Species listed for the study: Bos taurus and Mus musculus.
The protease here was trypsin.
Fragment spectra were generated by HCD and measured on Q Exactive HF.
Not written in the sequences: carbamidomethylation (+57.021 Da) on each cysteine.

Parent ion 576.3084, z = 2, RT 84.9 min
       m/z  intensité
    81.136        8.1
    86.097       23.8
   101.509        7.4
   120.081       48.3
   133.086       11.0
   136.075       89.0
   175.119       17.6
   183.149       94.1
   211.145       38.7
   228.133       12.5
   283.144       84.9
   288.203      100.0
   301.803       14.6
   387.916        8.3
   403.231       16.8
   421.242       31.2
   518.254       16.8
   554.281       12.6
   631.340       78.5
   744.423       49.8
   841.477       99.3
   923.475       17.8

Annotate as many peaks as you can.
86.10 Imm-L/I | 120.08 Imm-F | 136.08 Imm-Y | 175.12 y1 | 183.15 PI-CO internal | 211.15 PI internal | 283.14 a2 | 288.20 y2 | 403.23 y3 | 421.24 y7++ | 518.25 y4 | 554.28 PIIDD internal | 631.34 y5 | 744.42 y6 | 841.48 y7

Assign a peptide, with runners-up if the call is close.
{"YFPIIDDLR": "99%"}

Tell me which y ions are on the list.
y1, y2, y3, y4, y5, y6 and y7.

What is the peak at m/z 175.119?
m/z: 175.119 | Ion: y1 | Description: the last residue (R), charge 1+

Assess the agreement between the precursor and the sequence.
A theoretical m/z of 576.3084 puts the error at 0.0 ppm.